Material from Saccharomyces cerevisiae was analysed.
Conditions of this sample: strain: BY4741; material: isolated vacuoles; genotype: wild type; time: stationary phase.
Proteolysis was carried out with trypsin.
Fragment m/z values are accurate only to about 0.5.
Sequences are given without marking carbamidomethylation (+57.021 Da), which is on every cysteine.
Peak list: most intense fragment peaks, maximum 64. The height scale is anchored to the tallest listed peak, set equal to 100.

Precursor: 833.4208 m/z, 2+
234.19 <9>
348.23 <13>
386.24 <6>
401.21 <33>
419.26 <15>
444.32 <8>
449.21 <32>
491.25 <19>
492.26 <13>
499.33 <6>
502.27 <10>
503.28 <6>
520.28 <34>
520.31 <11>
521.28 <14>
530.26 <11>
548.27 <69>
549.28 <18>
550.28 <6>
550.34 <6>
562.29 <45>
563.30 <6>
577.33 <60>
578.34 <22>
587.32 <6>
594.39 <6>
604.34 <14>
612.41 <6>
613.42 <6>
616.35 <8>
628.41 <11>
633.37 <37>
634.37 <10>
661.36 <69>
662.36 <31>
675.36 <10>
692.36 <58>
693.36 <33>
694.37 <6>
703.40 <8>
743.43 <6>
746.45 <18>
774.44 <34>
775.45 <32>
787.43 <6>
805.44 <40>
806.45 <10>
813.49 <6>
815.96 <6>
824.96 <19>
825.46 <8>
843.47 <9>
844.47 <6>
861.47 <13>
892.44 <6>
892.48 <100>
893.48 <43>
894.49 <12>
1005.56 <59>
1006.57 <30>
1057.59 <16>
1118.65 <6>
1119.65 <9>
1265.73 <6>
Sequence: AVDDFLISLDGTANKS
Assignment confidence: 50%
Next best: AVDDFLLSLDGTANKS 50%
These differ only by I and L, which have the same mass.
Neutral mass: 1664.827 Da
Matched peaks under the best match: 234.19 = y2; 348.23 = y3; 401.21 = b4; 419.26 = y4; 502.27 = y5-H2O; 520.28 = y5; 530.26 = b5-H2O; 548.27 = b5; 549.28 = b5 M+1; 577.33 = y6; 578.34 = y6 M+1; 633.37 = y12(2+) or a6; 661.36 = b6; 662.36 = b6 M+1; 675.36 = y7-NH3; 692.36 = y7; 693.36 = y7 M+1; 746.45 = a7; 774.44 = b7; 787.43 = y8-H2O; 805.44 = y8; 806.45 = y8 M+1; 843.47 = b8-H2O; 861.47 = b8; 892.48 = y9; 893.48 = y9 M+1; 1005.56 = y10; 1006.57 = y10 M+1; 1265.73 = y12